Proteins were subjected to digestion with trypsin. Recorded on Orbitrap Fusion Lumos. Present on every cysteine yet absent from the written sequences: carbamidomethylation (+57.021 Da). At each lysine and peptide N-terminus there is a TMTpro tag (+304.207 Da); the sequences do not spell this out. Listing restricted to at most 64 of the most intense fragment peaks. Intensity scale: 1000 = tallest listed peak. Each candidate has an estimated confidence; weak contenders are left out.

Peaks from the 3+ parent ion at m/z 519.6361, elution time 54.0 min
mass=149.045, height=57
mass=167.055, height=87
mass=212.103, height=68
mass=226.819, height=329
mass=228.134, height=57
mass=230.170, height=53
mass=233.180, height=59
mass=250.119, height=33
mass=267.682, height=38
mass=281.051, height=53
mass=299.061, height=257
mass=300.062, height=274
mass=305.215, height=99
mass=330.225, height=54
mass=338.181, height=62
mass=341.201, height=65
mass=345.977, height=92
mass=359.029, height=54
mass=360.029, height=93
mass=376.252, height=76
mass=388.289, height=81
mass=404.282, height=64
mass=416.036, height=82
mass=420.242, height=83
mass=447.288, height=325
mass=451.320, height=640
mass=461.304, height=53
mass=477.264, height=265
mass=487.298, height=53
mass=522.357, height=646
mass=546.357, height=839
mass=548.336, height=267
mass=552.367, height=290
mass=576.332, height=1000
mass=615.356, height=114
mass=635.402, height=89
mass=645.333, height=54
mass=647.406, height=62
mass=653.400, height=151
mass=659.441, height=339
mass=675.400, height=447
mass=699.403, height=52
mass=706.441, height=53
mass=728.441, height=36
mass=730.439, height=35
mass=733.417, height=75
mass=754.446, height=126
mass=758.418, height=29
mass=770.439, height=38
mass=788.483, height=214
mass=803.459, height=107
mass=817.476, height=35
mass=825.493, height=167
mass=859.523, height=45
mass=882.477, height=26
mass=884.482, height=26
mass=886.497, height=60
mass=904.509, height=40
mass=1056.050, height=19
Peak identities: 228.134 = int. VQ | 305.215 = tag ion | 420.242 = b1+ | 451.320 = y1+ | 477.264 = b2+ | 522.357 = y2+ | 548.336 = a3+ | 576.332 = b3+ | 647.406 = a4+ | 653.400 = y3+ | 675.400 = b4+ | 754.446 = y4+ | 803.459 = b5+ | 886.497 = b6-H2O+ | 904.509 = b6+
First choice: DGVVQTMAK - 0.99
Mods: only the fixed ones
Chemical formula: C55[13C]14H119N13[15N]4O20S
Calculated monoisotopic mass: 1555.8889 Da
Bond coverage: 8 of 8
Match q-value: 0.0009
Observed mass: 1555.886 Da